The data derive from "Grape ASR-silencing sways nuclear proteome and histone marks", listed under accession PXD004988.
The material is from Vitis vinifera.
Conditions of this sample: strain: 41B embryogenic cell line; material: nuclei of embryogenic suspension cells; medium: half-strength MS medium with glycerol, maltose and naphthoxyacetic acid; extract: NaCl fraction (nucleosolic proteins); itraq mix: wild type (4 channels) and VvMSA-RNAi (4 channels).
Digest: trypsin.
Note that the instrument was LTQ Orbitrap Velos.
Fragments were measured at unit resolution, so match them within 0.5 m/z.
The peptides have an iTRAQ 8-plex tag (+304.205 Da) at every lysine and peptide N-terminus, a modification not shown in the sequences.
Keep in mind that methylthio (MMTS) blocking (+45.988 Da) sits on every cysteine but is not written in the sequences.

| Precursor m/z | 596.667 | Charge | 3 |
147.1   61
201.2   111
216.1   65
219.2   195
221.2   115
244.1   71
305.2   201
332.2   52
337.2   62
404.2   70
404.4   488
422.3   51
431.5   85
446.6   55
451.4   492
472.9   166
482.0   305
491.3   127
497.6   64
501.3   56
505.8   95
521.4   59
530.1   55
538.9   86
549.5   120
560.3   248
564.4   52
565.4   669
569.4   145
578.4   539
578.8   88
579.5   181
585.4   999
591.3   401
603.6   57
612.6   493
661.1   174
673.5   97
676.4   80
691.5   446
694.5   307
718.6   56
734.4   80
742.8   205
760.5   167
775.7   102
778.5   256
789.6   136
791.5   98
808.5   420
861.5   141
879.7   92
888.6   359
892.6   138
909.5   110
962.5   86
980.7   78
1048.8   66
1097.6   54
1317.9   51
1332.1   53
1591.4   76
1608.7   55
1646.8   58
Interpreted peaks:
ion	m/z
y_1	451.4
y_2	565.4
y_3	694.5
y_4	808.5
y_5	909.5
y_6(2+)	505.8
y_7	1097.6
y_7(2+)	549.5
b_1	404.4
b_2	491.3
b_3	578.4
b_4	691.5
b_5	778.5
b_7	980.7
b_9(2+)	612.6
y_3-18	676.4
y_4-17	791.5
y_5-17	892.6
b_3-18	560.3
b_4-18	673.5
b_5-18	760.5
b_6-18	861.5
b_6-18(2+)	431.5
b_7-18	962.5
b_7-18(2+)	482.0
b_8-18(2+)	538.9
b_9-18(2+)	603.6
Peptide candidates:
  VSSISTTNENK 99%
Elemental formula: C61[13C]14H130N20[15N]2O27
Intensity explained: 56%